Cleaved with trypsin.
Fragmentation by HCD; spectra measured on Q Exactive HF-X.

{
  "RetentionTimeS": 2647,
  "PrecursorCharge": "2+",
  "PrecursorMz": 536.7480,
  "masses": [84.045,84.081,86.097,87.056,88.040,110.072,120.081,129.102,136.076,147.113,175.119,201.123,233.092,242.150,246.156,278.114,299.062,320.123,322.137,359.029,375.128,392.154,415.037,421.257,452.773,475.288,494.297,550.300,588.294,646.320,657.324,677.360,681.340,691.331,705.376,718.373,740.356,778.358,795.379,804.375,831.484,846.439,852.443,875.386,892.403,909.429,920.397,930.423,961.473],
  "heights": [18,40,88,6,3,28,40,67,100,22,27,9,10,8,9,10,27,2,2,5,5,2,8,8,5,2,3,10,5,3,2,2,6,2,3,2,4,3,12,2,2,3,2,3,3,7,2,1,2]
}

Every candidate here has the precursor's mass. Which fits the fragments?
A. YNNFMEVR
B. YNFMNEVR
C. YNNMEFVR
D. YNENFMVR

Best fit: C
Matched ions (b and y): 6 for A, 4 for B, 8 for C and 4 for D.

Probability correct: 0.99
Matched peaks: Imm-Y at 136.076; Imm-F at 120.081; y1 at 175.119; Imm-E-H2O at 84.045; y6 at 795.379; y4 at 550.300; b2 at 278.114; y3 at 421.257; y7 at 909.429; y5 at 681.340; Imm-N at 87.056; b3-NH3 at 375.128; y7-NH3 at 892.403; y6-NH3 at 778.358; b3 at 392.154